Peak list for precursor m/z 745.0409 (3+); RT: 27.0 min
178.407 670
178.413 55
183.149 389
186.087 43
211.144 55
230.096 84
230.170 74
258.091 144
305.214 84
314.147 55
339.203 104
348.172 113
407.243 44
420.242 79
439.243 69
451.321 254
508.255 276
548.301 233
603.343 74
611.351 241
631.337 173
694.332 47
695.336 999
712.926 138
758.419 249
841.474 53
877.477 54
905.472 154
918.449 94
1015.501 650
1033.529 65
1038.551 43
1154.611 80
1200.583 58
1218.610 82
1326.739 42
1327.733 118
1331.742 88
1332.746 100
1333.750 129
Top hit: (tmtpro)-DAGM(ox)PIQGQPC(cam)FC(cam)K(tmtpro)
How sure: 0.99
Modified residues: a TMTpro tag on the N-terminus, oxidation on M4, carbamidomethylation on C11, carbamidomethylation on C13 and a TMTpro tag on K14
Molecular formula: C83[13C]14H155N21[15N]4O28S3
Precursor error: +1.0 ppm
Share of listed intensity explained: 72%
Cleavages seen: 10 of 13
Neutral mass: 2232.101 Da
Assignments:
183.149  int(PI-CO)
186.087  int(QG)
211.144  int(PI)
230.096  int(PC(cam)-CO)
258.091  int(PC(cam))
305.214  tag ion
314.147  int(QGQ)
339.203  int(PIQ)
420.242  b1
451.321  y1
508.255  y5^2+
548.301  b3
611.351  y2
631.337  b4-CH4SO
695.336  b4
758.419  y3
841.474  b6-CH4SO
877.477  a6
905.472  b6
918.449  y4
1015.501  y5
1033.529  b7
1154.611  b9-CH4SO
1200.583  y7
1218.610  b9

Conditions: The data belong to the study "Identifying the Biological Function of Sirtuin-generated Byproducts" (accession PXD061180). Biological source: Homo sapiens. The sample: strain: HCT116; material: cell lysate; extract: soluble fraction after 48-58 °C heat gradient; multiplexed treatments: water control, O-acetyl-ADP-ribose, ADP-ribose, nicotinamide, NAD, AMP (1 mM each). Digestion was done with trypsin. Tandem mass spectra were obtained on Orbitrap Fusion Lumos by means of HCD fragmentation.